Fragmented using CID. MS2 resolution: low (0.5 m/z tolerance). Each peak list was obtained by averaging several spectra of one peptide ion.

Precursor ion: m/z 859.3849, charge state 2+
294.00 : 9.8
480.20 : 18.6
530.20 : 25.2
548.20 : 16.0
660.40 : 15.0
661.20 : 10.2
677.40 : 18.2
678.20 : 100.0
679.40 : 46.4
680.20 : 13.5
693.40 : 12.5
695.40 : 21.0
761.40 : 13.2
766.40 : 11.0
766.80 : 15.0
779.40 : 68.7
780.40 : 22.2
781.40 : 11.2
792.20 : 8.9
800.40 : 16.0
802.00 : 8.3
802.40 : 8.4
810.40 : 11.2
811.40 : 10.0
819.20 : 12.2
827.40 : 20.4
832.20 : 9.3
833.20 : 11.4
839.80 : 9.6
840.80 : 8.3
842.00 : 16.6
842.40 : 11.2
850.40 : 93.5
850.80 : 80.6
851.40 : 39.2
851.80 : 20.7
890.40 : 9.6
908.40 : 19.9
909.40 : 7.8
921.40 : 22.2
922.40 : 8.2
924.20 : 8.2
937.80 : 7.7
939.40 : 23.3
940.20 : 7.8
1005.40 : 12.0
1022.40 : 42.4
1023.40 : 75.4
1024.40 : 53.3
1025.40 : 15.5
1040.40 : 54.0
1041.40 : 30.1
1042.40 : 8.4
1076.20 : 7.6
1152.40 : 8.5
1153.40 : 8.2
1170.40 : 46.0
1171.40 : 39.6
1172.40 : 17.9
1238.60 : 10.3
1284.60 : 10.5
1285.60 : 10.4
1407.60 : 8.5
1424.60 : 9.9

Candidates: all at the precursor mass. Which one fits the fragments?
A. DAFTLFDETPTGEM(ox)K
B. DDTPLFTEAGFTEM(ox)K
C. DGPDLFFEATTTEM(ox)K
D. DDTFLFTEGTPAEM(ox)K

Pick A, DAFTLFDETPTGEM(ox)K. Matches (b and y ions) = 16 for A, 4 for B, 5 for C and 5 for D.

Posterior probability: 0.99
Identified fragments:
| m/z | ion |
|---|---|
| 294.00 | y2 |
| 480.20 | y4 |
| 678.20 | y6 |
| 779.40 | y7 |
| 908.40 | y8 |
| 1023.40 | y9 |
| 1170.40 | y10 |
| 766.40 | y13²⁺ |
| 802.00 | y14²⁺ |
| 548.20 | b5 |
| 695.40 | b6 |
| 810.40 | b7 |
| 939.40 | b8 |
| 1040.40 | b9 |
| 1238.60 | b11 |
| 1424.60 | b13 |
| 890.40 | y8-H2O |
| 1005.40 | y9-H2O |
| 530.20 | b5-H2O |
| 677.40 | b6-H2O |
| 921.40 | b8-H2O |
| 1022.40 | b9-H2O |
| 850.40 | precursor-H2O²⁺ |
| 780.40 | y7 13C |
| 909.40 | y8 13C |
| 922.40 | b8-H2O 13C |
| 1024.40 | y9 13C |
| 1041.40 | b9 13C |
| 1171.40 | y10 13C |